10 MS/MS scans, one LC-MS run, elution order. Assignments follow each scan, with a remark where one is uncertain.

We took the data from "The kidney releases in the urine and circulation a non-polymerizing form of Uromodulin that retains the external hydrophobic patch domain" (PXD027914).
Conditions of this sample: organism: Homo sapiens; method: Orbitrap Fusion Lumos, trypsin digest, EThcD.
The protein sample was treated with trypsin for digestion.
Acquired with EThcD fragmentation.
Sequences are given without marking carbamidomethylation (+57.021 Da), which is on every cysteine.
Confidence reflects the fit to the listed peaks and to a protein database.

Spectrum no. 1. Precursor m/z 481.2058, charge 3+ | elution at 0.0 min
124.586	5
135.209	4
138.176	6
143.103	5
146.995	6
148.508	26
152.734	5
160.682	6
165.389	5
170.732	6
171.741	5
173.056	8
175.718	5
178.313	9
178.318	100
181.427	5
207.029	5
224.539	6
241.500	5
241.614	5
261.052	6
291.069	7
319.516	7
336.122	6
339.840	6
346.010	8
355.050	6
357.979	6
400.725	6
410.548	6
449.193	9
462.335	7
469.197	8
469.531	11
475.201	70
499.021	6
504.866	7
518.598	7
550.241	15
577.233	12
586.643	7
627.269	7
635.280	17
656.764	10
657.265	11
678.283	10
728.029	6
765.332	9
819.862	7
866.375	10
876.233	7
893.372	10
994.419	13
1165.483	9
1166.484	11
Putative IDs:
1) GDSYHTTGGTNGM(+15.99)K (almost certain, 99%)
Explained intensity: 39%
Residues the ladder does not order: G1-D2, S3-H5, T7-G9, N11-G12
Annotation: 635.28 -> y12++, 449.19 -> z4+, 550.24 -> z5+ +T, 765.33 -> z8+ +TGG, 866.38 -> z9+ +T, 627.27 -> z12++ +SYH, 173.06 -> b2+ +GD, 577.23 -> c5+, 678.28 -> c6+ +T, 893.37 -> c9+ +TGG, 994.42 -> c10+ +T, 1165.48 -> c12+ +NG, 656.76 -> c13++ +M(+15.99), 475.20 -> parent-H2O+++, 657.27 -> c13++ isotope, 1166.48 -> c12+ isotope

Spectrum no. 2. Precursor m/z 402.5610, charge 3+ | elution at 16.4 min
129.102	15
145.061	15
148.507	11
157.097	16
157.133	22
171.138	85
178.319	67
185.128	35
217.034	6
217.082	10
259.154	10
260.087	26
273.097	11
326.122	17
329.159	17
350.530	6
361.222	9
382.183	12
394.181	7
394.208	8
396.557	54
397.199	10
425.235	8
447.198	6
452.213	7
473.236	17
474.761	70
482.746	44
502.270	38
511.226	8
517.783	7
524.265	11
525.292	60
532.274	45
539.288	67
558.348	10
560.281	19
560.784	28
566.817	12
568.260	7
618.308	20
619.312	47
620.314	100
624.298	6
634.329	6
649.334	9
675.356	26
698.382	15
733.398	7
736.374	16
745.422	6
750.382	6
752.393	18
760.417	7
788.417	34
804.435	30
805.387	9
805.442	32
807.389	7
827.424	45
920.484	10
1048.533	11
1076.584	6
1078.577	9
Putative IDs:
1) GVTVGAM(+15.99)TGLRK (almost certain, 99%)
Explained intensity: 15%
Residues the ladder does not order: T3-V4, G5-M7, G9-L10
Annotation: 425.24 -> y8++, 525.29 -> y10++ +TV, 350.53 -> y10+++, 558.35 -> z5+, 566.82 -> z11++, 157.10 -> b2+ +GV, 649.33 -> c7+, 750.38 -> c8+ +T, 920.48 -> c10+ +GL, 1076.58 -> c11+ +R, 129.10 -> a2+, 396.56 -> parent-H2O+++

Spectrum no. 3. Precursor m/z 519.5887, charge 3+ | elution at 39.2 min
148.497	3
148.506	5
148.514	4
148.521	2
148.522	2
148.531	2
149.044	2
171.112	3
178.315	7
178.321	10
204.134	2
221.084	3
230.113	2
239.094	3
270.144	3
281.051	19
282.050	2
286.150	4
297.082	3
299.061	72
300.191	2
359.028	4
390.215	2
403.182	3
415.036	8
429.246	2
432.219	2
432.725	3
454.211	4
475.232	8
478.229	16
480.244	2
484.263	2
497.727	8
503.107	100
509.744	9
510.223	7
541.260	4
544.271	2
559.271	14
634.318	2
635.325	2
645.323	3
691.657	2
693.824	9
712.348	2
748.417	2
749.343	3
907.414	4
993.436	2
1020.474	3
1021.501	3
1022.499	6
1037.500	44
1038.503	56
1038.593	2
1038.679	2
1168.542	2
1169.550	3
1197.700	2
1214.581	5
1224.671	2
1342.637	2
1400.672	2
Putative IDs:
1) AVAMEVSSHGLDQGR (highly likely, 90%)
Explained intensity: 25%
Residues the ladder does not order: A1-V2, A3-M4, E5-D12, G14-R15
Annotation: 693.82 -> y13++, 1168.54 -> z11+, 171.11 -> b2+ +AV, 390.22 -> c4+, 1214.58 -> c12+, 1342.64 -> c13+ +Q, 1037.50 -> y10-H2O+, 1038.50 -> y10-NH3+, 1169.55 -> z11+H+, 403.18 -> int(EVSS)

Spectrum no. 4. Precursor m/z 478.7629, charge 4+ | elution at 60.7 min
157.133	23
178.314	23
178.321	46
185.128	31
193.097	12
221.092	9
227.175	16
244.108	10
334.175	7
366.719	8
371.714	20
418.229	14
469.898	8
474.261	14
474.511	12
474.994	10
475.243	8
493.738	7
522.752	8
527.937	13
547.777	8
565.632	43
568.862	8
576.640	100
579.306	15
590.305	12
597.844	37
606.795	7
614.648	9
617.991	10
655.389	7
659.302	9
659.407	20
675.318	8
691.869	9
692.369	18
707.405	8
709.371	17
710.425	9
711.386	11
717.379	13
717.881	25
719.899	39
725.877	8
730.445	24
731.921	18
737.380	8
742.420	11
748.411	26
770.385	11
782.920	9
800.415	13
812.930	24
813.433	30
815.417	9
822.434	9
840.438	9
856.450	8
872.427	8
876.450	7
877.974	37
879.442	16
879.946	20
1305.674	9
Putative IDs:
1) AISELKLPQGVTAHEYR (almost certain, 99%)
Explained intensity: 37%
Residues the ladder does not order: A1-I2, L7-P8, Q9-T12, A13-H14, E15-Y16
Annotation: 675.32 -> y5+, 576.64 -> y15+++, 659.30 -> z5+, 522.75 -> z9++, 691.87 -> z12++ +KLP, 748.41 -> z13++ +L, 812.93 -> z14++ +E, 856.45 -> z15++ +S, 185.13 -> b2+ +AI, 418.23 -> c4+, 659.41 -> c6+ +LK, 731.92 -> c14++, 877.97 -> c16++ +EY, 157.13 -> a2+, 474.26 -> parent-H2O++++, 474.51 -> parent-H2O++++ isotope, 813.43 -> z14++ isotope

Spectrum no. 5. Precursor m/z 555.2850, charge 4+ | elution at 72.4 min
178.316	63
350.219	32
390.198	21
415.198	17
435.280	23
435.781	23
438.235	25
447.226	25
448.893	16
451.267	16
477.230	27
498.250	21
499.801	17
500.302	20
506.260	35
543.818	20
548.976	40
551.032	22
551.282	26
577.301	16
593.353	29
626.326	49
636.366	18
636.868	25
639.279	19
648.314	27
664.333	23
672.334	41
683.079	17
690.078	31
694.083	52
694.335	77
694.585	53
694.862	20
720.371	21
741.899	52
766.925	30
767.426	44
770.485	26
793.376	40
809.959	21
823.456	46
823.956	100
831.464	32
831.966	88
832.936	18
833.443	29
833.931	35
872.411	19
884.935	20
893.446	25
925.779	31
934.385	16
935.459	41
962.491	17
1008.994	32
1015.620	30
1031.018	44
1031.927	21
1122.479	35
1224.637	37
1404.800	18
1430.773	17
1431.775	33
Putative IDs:
1) KGFTALDAAGQFGVFHSTAHR (highly likely, 90%)
Explained intensity: 23%
Residues the ladder does not order: K1-G2, A5-A9, G10-F12, G13-H16, S17-A19
Annotation: 506.26 -> y9++, 672.33 -> y12++ +GQF, 498.25 -> z9++, 884.94 -> z17++, 935.46 -> z18++ +T, 1008.99 -> z19++ +F, 438.24 -> b9++, 350.22 -> c3+ +KGF, 451.27 -> c4+ +T, 1224.64 -> c12+, 832.94 -> c16++, 962.49 -> c19++ +STA, 1031.02 -> c20++ +H, 551.03 -> parent-NH3++++, 551.28 -> parent-NH3++++ isotope, 833.44 -> c16++ isotope

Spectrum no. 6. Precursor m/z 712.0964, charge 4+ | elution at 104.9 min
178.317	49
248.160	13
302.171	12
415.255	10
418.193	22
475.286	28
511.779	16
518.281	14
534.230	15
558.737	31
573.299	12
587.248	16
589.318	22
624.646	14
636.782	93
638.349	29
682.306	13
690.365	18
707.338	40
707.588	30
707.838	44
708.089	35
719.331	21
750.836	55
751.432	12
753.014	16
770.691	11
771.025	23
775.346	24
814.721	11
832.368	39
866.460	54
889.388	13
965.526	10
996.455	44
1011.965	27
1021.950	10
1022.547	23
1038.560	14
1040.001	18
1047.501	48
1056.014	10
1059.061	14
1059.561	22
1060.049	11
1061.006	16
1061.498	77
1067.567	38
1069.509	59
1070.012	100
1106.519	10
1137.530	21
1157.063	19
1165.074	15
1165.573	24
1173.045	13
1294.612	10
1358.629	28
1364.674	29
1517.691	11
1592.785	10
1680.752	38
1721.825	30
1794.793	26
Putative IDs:
1) DTYHSAADLPGWQASHAAYLTAIEEK (highly likely, 90%)
Explained intensity: 22%
Residues the ladder does not order: D1-H4, S5-L9, P10-Y19, I23-E25
Annotation: 518.28 -> y4+, 589.32 -> y5+ +A, 690.37 -> y6+ +T, 624.65 -> y17+++, 1165.07 -> y22++, 573.30 -> z5+, 1157.06 -> z22++, 1021.95 -> b19++, 719.33 -> b20+++ +L, 753.01 -> b21+++ +T, 534.23 -> c4+, 1137.53 -> c21++, 1173.05 -> c22++ +A, 1358.63 -> c25++ +IEE, 707.59 -> parent-H2O++++, 707.84 -> parent-NH3++++, 708.09 -> parent-NH3++++ isotope, 1165.57 -> y22++ isotope

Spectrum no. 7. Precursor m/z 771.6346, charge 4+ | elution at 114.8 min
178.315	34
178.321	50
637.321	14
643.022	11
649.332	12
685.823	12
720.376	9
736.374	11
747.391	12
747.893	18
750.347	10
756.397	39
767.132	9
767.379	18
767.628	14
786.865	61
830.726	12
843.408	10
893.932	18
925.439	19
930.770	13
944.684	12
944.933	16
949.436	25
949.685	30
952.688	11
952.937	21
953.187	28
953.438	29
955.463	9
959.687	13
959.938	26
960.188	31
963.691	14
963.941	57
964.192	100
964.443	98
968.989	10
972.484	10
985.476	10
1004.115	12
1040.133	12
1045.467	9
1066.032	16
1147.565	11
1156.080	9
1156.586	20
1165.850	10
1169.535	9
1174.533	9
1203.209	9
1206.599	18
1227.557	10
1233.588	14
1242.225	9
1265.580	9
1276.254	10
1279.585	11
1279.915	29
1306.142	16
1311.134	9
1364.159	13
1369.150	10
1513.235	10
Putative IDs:
1) LAFDRDGYLFVTLGENNDRPTAQDLDK (highly likely, 90%)
Explained intensity: 27%
Residues the ladder does not order: L1-D4, R5-Y8, L9-V11, N16-P20, A22-Q23, D24-D26
Annotation: 786.87 -> y14++, 843.41 -> y15++ +L, 893.93 -> y16++ +T, 685.82 -> z12++, 750.35 -> z13++ +E, 1311.13 -> z23++, 649.33 -> b11++, 756.40 -> b13++ +TL, 1147.57 -> b20++, 955.46 -> c8+, 1156.08 -> c20++, 1206.60 -> c21++ +T, 1306.14 -> c23++ +AQ, 985.48 -> c26+++ +DLD, 747.39 -> b13-H2O++, 767.13 -> parent-H2O++++, 767.38 -> parent-NH3++++, 747.89 -> b13-H2O++ isotope, 767.63 -> parent-NH3++++ isotope, 1156.59 -> c20++ isotope

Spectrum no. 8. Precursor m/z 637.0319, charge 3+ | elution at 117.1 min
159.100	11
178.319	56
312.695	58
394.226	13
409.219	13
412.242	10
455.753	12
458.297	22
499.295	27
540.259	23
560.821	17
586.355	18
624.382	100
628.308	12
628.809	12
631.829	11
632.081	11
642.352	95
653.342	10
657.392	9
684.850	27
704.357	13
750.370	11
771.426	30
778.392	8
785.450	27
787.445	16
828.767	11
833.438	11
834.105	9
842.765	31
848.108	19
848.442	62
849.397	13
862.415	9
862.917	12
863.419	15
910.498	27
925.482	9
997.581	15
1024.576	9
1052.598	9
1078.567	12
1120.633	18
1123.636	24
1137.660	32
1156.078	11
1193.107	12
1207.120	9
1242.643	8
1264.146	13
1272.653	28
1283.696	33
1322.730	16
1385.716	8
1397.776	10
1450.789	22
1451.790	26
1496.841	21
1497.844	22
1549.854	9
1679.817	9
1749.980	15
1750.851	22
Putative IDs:
1) LIQLSAQSAPLYPVVPGR (highly likely, 90%)
Explained intensity: 31%
Residues the ladder does not order: L1-A6, Q7-S8, P10-L11, P13-V14, V15-G17
Annotation: 624.38 -> y6+, 312.70 -> y6++, 787.45 -> y7+ +Y, 394.23 -> y7++, 997.58 -> y9+ +PL, 499.30 -> y9++, 642.35 -> y12++ +QSA, 159.10 -> z1+ +R, 412.24 -> z4+ +VPG, 771.43 -> z7+ +YPV, 1052.60 -> z10+ +APL, 1497.84 -> c14-H+

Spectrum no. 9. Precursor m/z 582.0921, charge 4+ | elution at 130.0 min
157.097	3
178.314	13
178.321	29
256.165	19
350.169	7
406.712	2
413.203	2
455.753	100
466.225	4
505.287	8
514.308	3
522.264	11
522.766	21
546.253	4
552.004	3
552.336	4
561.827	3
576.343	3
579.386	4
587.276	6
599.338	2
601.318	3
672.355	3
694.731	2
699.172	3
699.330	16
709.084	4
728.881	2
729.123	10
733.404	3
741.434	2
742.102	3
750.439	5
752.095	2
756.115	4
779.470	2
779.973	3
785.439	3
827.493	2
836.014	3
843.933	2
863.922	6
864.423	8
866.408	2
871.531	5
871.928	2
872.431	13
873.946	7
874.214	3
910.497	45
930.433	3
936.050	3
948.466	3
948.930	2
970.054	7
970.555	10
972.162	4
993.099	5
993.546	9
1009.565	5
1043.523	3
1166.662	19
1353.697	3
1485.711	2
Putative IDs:
1) SLGIRPWRPALPPVLAELDPK (about even, 50%)
2) SLGLRPWRPALPPVLAELDPK (less likely, 20%)
3) SLGIRPWRPALPPVLAEIDPK (less likely, 20%)
Mass alone cannot separate the I and L versions.
Annotation for the leading candidate: 601.32 -> y5+, 672.36 -> y6+ +A, 785.44 -> y7+ +L, 709.08 -> y19+++, 750.44 -> z14++, 970.05 -> z17++ +RPW, 741.43 -> z20+++ +LGI, 514.31 -> b14+++, 552.00 -> b15+++ +L, 694.73 -> b19+++, 827.49 -> c7+, 576.34 -> c10++ +RPA, 779.47 -> c14++, 836.01 -> c15++ +L, 871.53 -> c16++ +A, 936.05 -> c17++ +E, 552.34 -> b15+++ isotope, 779.97 -> c14++ isotope, 970.56 -> z17++ isotope

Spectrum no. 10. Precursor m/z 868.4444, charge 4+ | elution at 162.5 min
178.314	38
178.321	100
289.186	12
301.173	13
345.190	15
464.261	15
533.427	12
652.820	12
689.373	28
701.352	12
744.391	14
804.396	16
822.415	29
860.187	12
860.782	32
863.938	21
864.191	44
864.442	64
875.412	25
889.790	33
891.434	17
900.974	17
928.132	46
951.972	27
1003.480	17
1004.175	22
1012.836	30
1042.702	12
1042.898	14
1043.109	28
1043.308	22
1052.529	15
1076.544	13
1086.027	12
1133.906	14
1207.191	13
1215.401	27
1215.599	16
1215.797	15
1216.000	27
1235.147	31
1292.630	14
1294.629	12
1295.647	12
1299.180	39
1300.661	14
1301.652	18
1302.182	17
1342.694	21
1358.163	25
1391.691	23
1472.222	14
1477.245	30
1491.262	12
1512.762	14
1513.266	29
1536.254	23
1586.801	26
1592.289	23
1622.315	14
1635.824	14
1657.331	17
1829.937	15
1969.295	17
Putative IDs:
1) LSALQDINSAQSLVQGADEILREQSDPGAFAAR (highly likely, 90%)
Explained intensity: 42%
Residues the ladder does not order: L1-S2, L4-Q15, G16-D18, E19-I20, R22-E23, P27-G28
Annotation: 464.26 -> y4+, 689.37 -> y7+ +PGA, 345.19 -> y7++, 804.40 -> y8+ +D, 891.43 -> y9+ +S, 652.82 -> y12++ +REQ, 951.97 -> y18++, 1635.82 -> y31++, 301.17 -> z3+ +AAR, 875.41 -> z9+, 701.35 -> z13++, 822.42 -> z15++ +EI, 1592.29 -> z30++, 1391.69 -> b26++, 289.19 -> c3+ +LSA, 1235.15 -> c23++, 1299.18 -> c24++ +Q, 1342.69 -> c25++ +S, 1477.25 -> c28++ +DPG, 1512.76 -> c29++ +A, 1657.33 -> c32++ +FAA, 863.94 -> parent-H2O++++, 864.19 -> parent-NH3++++, 864.44 -> parent-NH3++++ isotope, 1513.27 -> c29++ isotope